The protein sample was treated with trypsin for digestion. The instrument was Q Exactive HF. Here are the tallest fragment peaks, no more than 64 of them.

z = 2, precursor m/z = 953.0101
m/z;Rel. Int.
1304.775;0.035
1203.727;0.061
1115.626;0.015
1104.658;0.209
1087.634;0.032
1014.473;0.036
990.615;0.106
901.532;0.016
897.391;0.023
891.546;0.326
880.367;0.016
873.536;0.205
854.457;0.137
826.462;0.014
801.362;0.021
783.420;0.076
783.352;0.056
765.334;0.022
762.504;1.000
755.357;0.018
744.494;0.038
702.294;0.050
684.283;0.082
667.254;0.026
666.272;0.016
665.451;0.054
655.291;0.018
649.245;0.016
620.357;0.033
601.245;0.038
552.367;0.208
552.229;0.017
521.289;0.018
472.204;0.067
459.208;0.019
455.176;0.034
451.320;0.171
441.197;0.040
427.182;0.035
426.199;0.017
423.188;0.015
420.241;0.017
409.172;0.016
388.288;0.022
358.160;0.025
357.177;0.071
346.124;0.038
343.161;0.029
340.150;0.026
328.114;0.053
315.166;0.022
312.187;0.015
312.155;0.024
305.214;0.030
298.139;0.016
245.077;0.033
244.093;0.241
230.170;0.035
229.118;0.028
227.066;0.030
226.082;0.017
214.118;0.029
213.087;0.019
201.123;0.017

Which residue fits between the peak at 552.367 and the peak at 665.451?
The gap comes to 113.084. The residue that fits is leucine or isoleucine (L/I), residue mass 113.084.

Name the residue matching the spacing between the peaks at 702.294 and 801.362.
A residue mass of 99.068, that of valine (V), matches the observed gap of 99.068.

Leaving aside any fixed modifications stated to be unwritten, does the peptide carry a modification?
Yes. Present: a TMTpro tag on K14.

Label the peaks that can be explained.
- 451.320: y1
- 552.367: y2
- 665.451: y3
- 762.504: y4
- 891.546: y5
- 990.615: y6
- 1104.658: y7
- 1203.727: y8
- 1304.775: y9
- 244.093: b2
- 357.177: b3
- 472.204: b4
- 601.245: b5
- 702.294: b6
- 801.362: b7
- 1014.473: b9
- 744.494: y4-H2O
- 873.536: y5-H2O
- 1087.634: y7-NH3
- 226.082: b2-H2O
- 227.066: b2-NH3
- 340.150: b3-NH3
- 455.176: b4-NH3
- 684.283: b6-H2O
- 783.352: b7-H2O
- 897.391: b8-H2O
- 201.123: int. TV
- 214.118: int. VN
- 229.118: int. LD
- 245.077: int. DE
- 315.166: int. TVN
- 328.114: int. DET-H2O
- 343.161: int. NVE
- 346.124: int. DET
- 358.160: int. LDE
- 459.208: int. LDET
- 305.214: cleaved tag

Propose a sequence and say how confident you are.
* DQLDETVNVEPLTK(+304.21) (confidence 0.99)

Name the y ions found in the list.
y1, y2, y3, y4, y5, y6, y7, y8 and y9.

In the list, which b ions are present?
b2, b3, b4, b5, b6, b7 and b9.